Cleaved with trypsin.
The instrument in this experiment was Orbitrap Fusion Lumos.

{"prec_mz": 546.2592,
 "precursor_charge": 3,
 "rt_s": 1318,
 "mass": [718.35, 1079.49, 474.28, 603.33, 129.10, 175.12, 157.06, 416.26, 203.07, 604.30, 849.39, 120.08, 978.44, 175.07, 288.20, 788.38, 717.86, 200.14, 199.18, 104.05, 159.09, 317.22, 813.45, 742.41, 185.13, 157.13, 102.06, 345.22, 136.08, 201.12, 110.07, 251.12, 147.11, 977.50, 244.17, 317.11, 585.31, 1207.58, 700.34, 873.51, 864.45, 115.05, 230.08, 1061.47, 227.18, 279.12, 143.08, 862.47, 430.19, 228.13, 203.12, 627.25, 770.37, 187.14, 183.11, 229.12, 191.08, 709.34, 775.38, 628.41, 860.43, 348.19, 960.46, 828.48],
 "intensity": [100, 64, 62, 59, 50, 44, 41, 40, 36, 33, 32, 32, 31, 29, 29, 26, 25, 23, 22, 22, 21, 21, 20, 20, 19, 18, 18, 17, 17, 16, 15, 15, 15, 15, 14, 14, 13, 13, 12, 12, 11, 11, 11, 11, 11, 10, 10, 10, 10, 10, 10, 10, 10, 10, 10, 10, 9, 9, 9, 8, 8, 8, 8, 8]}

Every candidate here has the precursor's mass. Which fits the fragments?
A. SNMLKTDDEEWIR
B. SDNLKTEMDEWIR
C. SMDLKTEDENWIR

Selected: B, SDNLKTEMDEWIR.

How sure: firm
Ion assignments:
718.35 → y5
1079.49 → y8
474.28 → y3
603.33 → y4
175.12 → y1
203.07 → b2
604.30 → y9(2+)
849.39 → y6
978.44 → y7
175.07 → a2
288.20 → y2
788.38 → b7
717.86 → y11(2+)
200.14 → internal NL-28
104.05 → immonium M
159.09 → immonium W
102.06 → immonium E
317.11 → b3
585.31 → y4-18
1207.58 → y9
230.08 → internal DN
1061.47 → y8-18
430.19 → b4
228.13 → internal NL
770.37 → b7-18
709.34 → y11-17(2+)
775.38 → y12(2+)